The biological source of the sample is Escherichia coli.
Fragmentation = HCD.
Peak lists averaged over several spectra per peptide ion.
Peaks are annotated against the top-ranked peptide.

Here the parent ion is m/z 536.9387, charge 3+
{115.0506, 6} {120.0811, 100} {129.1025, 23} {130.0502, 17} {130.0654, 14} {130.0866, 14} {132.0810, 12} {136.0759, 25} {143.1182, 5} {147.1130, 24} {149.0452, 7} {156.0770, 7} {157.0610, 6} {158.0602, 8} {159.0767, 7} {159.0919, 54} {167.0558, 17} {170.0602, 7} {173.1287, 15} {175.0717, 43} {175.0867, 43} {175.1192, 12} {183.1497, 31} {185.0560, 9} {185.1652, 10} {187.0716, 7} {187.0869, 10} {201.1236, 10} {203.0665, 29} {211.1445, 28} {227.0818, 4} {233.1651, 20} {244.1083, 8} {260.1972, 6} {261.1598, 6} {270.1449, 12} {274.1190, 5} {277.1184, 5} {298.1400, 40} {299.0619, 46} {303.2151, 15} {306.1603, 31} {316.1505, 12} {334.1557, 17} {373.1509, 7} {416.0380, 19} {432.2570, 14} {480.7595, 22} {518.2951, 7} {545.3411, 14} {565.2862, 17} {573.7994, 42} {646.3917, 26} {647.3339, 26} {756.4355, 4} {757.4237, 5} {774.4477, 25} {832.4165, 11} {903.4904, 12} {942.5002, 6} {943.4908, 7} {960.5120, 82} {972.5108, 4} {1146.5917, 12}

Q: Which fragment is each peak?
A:
* 147.1130 = y1 +K
* 303.2151 = y2 +R
* 432.2570 = y3 +E
* 545.3411 = y4 +I
* 646.3917 = y5 +T
* 774.4477 = y6 +Q
* 903.4904 = y7 +E
* 960.5120 = y8 +G
* 480.7595 = y8^2+
* 1146.5917 = y9 +W
* 573.7994 = y9^2+
* 647.3339 = y10^2+ +F
* 203.0665 = b2 +DS
* 316.1505 = b3 +L
* 129.1025 = y1-H2O
* 130.0866 = y1-NH3
* 756.4355 = y6-H2O
* 757.4237 = y6-NH3
* 942.5002 = y8-H2O
* 943.4908 = y8-NH3
* 565.2862 = y9-NH3^2+
* 185.0560 = b2-H2O
* 298.1400 = b3-H2O
* 175.0717 = a2
* 159.0767 = GE-CO internal
* 173.1287 = SL-CO internal
* 187.0716 = GE internal
* 201.1236 = SL internal
* 233.1651 = LF-CO internal
* 244.1083 = WG internal
* 261.1598 = LF internal
* 306.1603 = FW-CO internal
* 334.1557 = FW internal
* 373.1509 = WGE internal
* 120.0811 = immonium F
* 159.0919 = immonium W

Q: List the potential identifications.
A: DSLFWGEQTIERK
ID confidence: firm

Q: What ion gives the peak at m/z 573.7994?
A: Peak m/z 573.7994 -> y9^2+: the last 9 residues (WGEQTIERK), charge 2+.